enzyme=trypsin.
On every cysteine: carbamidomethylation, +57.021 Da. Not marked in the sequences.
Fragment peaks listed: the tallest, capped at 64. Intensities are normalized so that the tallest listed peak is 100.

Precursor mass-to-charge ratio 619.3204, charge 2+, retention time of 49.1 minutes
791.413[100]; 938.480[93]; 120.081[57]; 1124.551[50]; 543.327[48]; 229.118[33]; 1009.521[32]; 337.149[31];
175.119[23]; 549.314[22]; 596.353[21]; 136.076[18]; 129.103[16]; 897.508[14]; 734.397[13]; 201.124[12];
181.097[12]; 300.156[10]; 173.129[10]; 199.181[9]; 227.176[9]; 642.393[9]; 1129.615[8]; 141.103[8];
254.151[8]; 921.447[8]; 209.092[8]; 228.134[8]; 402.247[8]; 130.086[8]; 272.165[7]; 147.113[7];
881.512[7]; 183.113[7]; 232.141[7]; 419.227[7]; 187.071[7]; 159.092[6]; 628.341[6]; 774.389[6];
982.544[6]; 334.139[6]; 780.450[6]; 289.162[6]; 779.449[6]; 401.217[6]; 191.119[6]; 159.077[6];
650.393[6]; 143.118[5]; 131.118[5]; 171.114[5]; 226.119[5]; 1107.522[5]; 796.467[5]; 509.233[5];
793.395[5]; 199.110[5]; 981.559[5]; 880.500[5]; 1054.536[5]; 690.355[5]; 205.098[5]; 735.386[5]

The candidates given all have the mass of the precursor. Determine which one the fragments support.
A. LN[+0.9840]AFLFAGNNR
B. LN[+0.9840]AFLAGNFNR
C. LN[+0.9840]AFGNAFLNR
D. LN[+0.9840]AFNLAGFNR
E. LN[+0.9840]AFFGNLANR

LN[+0.9840]AFGNAFLNR, candidate C. The b and y ion matches total 8 for A, 8 for B, 11 for C, 8 for D and 8 for E.

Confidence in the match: 0.99
Fragment annotation:
| m/z | ion |
|---|---|
| 120.081 | imm F |
| 159.077 | int N[+0.9840]A-CO |
| 175.119 | y1 |
| 187.071 | int N[+0.9840]A |
| 201.124 | a2 |
| 205.098 | int FG |
| 228.134 | int LN |
| 229.118 | b2 |
| 272.165 | a3 |
| 289.162 | y2 |
| 300.156 | b3 |
| 334.139 | int N[+0.9840]AF |
| 402.247 | y3 |
| 549.314 | y4 |
| 734.397 | y6 |
| 774.389 | y7-NH3 |
| 791.413 | y7 |
| 921.447 | y8-NH3 |
| 938.480 | y8 |
| 1009.521 | y9 |
| 1107.522 | y10-NH3 |
| 1124.551 | y10 |